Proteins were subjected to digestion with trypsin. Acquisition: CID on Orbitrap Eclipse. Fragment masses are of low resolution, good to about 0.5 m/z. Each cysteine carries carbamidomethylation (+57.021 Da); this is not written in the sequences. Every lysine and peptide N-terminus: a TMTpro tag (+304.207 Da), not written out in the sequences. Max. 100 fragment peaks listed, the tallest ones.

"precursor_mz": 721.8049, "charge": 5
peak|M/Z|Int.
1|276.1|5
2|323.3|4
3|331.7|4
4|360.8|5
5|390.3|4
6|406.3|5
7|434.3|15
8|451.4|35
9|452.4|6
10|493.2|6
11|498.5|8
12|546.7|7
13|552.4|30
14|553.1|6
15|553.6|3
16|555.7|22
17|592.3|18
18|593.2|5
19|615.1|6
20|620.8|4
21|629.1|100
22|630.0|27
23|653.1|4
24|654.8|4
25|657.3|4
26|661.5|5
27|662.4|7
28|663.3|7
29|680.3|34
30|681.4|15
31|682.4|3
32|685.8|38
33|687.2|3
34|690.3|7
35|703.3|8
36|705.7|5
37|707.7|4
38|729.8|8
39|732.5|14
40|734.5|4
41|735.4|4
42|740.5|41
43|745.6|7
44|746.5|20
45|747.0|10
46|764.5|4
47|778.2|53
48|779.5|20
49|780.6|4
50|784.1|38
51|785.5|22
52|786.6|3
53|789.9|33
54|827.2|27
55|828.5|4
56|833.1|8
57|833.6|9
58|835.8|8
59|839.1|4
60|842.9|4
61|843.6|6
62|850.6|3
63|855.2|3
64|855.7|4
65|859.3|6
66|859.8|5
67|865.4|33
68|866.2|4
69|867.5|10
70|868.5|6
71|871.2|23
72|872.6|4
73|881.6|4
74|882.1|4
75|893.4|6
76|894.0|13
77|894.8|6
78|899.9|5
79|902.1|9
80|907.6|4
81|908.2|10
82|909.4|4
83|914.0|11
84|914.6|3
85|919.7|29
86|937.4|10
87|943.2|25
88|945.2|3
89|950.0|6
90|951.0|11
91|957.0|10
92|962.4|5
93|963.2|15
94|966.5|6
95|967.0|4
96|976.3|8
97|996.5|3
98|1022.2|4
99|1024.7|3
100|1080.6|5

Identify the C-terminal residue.
Residue: lysine (K).

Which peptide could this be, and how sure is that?
TSVQFQNFLPTVVHPGDLQTQLAVQTK (99%)

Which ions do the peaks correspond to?
* 451.4 = y1
* 552.4 = y2
* 680.3 = y3
* 779.5 = y4
* 850.6 = y5
* 746.5 = y18+++
* 784.1 = y19+++
* 833.1 = y20+++
* 406.3 = b1
* 493.2 = b2
* 592.3 = b3
* 867.5 = b5
* 629.1 = b8++
* 833.6 = y5-NH3
* 943.2 = b14-H2O++
* 434.3 = y1-NH3 or b5++
* 452.4 = y1 isotope
* 593.2 = b3 isotope
* 681.4 = y3 isotope
* 780.6 = y4 isotope
* 868.5 = b5 isotope

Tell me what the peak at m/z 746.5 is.
The peak at m/z 746.5 belongs to y18+++, i.e. the last 18 residues (PTVVHPGDLQTQLAVQTK), charge 3+.

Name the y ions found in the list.
y1, y2, y3, y4, y5, y18, y19 and y20.

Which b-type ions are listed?
b1, b2, b3, b5 and b8.

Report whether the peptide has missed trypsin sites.
Missed sites: 0.